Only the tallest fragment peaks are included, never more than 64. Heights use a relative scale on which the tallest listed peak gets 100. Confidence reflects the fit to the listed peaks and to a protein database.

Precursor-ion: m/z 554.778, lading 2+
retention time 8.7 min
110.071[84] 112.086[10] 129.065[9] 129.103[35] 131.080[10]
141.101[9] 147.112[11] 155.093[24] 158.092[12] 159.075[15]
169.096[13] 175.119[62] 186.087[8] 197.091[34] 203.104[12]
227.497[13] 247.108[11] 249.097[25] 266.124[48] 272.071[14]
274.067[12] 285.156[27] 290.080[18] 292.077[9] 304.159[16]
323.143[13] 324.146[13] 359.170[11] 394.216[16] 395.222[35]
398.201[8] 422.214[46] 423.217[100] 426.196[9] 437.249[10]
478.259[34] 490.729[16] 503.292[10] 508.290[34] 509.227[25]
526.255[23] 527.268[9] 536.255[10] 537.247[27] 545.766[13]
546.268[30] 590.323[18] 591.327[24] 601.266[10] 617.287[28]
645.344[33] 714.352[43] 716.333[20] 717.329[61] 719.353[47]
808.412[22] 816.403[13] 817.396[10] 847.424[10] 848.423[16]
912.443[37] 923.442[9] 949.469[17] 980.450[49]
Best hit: KGN[+0.9840]YHAVYR - 99%
PTMs: deamidation on N3
Molecular formula: C50H73N15O14
Theoretical neutral mass: 1107.5461 Da
Share of listed intensity explained: 27%
Measured neutral mass: 1107.541 Da
Stretches of unproven order: V7-Y8
Peak assignments: 110.071 is Imm-H; 112.086 is Imm-R-NH3; 158.092 is y1-NH3; 169.096 is b2-NH3; 175.119 is y1; 437.249 is y3; 490.729 is y8(2+); 508.290 is y4; 545.766 is parent-H2O(2+); 546.268 is parent-NH3(2+); 601.266 is b5; 645.344 is y5; 808.412 is y6; 923.442 is y7; 980.450 is y8

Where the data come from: Origin (species): Bos taurus. Conditions of this sample: strain: Holstein; material: rumen epithelium. Proteolysis was carried out with trypsin. Data were collected with HCD fragmentation on Q Exactive HF.